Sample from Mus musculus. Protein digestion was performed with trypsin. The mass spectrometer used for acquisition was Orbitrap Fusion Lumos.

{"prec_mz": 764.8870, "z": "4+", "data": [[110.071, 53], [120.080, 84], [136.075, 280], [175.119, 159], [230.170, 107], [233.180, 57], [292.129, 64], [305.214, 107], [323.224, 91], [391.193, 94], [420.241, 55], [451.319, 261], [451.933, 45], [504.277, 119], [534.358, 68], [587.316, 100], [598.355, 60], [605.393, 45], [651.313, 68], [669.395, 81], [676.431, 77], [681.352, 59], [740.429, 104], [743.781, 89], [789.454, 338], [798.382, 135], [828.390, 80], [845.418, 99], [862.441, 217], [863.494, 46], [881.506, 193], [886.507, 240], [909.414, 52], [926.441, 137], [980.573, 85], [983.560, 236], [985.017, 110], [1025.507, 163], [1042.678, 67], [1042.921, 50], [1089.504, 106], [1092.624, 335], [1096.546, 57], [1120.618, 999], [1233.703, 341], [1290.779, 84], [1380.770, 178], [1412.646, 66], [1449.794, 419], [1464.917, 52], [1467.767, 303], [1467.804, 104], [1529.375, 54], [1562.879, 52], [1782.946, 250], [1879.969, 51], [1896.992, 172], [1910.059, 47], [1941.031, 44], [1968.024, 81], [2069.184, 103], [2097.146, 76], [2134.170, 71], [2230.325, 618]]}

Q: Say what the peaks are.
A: 175.119 (y1 +R) | 391.193 (y3 +TD) | 504.277 (y4 +L) | 651.313 (y5 +M(+15.99)) | 798.382 (y6 +F) | 926.441 (y7 +Q) | 1089.504 (y8 +Y) | 789.454 (b4) | 886.507 (b5 +P) | 983.560 (b6 +P) | 1120.618 (b7 +H) | 1233.703 (b8 +I) | 1380.770 (b9 +F) | 1467.804 (b10 +S) | 1782.946 (b13 +ISD) | 1896.992 (b14 +N) | 1968.024 (b15 +A) | 587.316 (y5-CH4SO) | 862.441 (y7-CH4SO) | 909.414 (y7-NH3) | 1025.507 (y8-CH4SO) | 1096.546 (y9-CH4SO) | 1412.646 (y12-CH4SO) | 1449.794 (b10-H2O) | 1562.879 (b11-H2O) | 1879.969 (b14-NH3) | 1092.624 (a7) | 292.129 (int. YQ) | 110.071 (Imm-H) | 120.080 (Imm-F) | 136.075 (Imm-Y) | 305.214 (intact tag)

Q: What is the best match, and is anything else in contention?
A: (+304.21)-RQEAPPHIFSISDNAYQFM(+15.99)LTDR
Posterior probability: 99%
Alternatives: none in contention

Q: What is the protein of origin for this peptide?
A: Myosin-2 (Myh2, G3UW82), residues 148 to 170; number of other genes with the same peptide: 5.

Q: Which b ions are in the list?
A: b4, b5, b6, b7, b8, b9, b10, b13, b14 and b15.